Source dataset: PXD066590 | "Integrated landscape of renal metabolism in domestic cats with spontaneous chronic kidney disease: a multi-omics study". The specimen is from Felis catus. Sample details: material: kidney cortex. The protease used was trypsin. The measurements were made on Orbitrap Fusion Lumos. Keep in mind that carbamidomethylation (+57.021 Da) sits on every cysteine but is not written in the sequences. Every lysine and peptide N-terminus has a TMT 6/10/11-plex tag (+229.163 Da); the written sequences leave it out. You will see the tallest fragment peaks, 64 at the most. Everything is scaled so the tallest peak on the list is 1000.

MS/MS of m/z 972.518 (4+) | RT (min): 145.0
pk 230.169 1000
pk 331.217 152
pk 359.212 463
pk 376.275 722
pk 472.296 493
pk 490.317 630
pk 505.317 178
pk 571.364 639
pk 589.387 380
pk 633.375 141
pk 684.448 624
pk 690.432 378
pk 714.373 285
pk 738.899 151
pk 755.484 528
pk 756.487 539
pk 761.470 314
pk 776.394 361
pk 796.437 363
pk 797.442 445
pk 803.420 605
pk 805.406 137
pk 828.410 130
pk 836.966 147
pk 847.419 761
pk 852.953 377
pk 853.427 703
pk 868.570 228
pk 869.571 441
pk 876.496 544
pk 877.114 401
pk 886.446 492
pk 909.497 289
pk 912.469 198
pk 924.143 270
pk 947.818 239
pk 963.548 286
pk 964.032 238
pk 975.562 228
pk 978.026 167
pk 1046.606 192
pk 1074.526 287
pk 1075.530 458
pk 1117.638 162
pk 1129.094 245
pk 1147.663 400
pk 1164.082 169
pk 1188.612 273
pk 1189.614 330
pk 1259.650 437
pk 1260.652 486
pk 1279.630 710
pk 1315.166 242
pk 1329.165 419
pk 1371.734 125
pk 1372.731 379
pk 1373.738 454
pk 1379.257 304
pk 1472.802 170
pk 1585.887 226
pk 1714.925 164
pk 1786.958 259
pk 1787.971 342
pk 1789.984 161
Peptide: MKPEFENAAEVLHGEADSSGVLAAVDATVNK (99%)
Mods: only the fixed ones
Protein: Thioredoxin domain-containing protein (PDIA5, A0ABI7XN70)
Protein positions: 313-343
Protein's organism: Felis catus
Neutral mass: 3886.043 Da
Order not shown by the fragments: M1-A9, G14-E15, A16-D17, S19-G20
Peak assignments: 230.169 intact tag | 376.275 y1 | 1279.630 b20++ | 853.427 b20+++ | 490.317 y2 | 803.420 b10++ | 876.496 y6 | 886.446 b21+++ | 1329.165 b21++ | 589.387 y3 | 690.432 y4 | 852.953 b11++ | 776.394 b17+++ | 761.470 y5 | 909.497 b12++ | 714.373 b15+++ | 924.143 b22+++ | 947.818 b23+++ | 975.562 y7 | 1046.606 y8 | 1164.082 b17++ | 978.026 b13++ | 1117.638 y9 | 738.899 b9++ | 805.406 b18+++